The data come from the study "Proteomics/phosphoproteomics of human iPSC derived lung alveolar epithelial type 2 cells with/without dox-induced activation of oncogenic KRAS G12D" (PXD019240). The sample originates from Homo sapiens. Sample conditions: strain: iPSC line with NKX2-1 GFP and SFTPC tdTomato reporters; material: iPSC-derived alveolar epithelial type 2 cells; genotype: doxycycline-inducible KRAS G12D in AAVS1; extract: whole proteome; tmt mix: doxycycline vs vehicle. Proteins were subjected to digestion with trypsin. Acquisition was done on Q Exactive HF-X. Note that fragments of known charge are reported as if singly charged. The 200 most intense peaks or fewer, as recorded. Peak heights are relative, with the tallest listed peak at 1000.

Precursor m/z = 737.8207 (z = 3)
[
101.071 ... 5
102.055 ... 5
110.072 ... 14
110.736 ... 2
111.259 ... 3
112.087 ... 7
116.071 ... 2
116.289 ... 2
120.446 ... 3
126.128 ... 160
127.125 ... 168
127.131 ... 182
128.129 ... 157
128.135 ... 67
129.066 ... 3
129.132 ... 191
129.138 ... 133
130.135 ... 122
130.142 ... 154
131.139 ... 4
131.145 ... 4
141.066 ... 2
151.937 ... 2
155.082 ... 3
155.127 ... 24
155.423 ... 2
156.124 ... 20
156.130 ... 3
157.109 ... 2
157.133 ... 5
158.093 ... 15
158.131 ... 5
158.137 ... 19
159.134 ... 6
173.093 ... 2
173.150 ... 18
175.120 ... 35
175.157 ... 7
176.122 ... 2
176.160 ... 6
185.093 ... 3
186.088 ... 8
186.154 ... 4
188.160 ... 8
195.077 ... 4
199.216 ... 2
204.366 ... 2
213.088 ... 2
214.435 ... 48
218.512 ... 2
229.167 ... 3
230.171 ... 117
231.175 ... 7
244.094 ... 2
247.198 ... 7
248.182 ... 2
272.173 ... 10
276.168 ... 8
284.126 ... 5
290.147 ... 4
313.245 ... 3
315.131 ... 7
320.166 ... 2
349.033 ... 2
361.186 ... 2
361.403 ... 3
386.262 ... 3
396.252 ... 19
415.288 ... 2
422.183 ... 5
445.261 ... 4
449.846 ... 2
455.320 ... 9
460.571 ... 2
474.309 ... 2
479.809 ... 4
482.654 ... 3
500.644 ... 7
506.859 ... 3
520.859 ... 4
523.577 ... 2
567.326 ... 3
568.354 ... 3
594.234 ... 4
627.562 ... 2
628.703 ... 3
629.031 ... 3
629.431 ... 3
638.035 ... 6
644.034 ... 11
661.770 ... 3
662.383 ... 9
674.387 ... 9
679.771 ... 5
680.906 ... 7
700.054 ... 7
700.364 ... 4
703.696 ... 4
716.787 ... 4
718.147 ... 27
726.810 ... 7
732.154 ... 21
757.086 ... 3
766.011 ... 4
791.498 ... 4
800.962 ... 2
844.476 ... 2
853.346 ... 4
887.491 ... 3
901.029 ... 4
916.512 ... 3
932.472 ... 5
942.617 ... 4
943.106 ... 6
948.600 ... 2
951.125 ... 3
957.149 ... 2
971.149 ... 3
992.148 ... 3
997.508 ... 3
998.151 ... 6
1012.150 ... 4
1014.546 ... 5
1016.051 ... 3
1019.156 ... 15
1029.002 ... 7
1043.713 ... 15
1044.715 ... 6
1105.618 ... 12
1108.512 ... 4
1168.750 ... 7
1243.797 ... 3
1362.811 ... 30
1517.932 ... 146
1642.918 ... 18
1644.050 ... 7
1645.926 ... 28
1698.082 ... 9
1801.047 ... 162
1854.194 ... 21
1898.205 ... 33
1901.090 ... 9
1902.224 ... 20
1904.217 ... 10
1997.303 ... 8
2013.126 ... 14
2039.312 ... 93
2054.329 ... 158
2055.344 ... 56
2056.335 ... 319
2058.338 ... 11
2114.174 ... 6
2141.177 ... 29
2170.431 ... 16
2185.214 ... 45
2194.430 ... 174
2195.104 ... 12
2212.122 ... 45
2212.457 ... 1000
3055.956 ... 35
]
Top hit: [TMT6plex]-KPLNK[TMT6plex]EGK[TMT6plex]K[TMT6plex]PR
Confidence: 40%
Not ruled out: K[TMT6plex]PLNK[TMT6plex]EGK[TMT6plex]K[TMT6plex]PR (30%)
Too few site-determining ions to place the modification firmly.
Measured neutral mass: 2210.440 Da
What each peak is for the first candidate: 102.055 = Imm-E, 112.087 = Imm-R-NH3, 126.128 = reporter ion, 127.125 = reporter ion, 127.131 = reporter ion, 128.129 = reporter ion, 128.135 = reporter ion, 129.132 = reporter ion, 129.138 = reporter ion, 130.135 = reporter ion, 130.142 = reporter ion, 131.139 = reporter ion, 131.145 = reporter ion, 157.109 = y1-H2O, 158.093 = y1-NH3, 175.120 = y1, 176.122 = y1 isotope, 230.171 = whole tag, 231.175 = whole tag isotope, 272.173 = y2, 455.320 = b2, 629.431 = y3, 732.154 = parent-NH3(3+), 1019.156 = b10(2+), 1043.713 = y5, 1044.715 = y5 isotope, 1168.750 = b6, 1644.050 = y8, 1854.194 = y10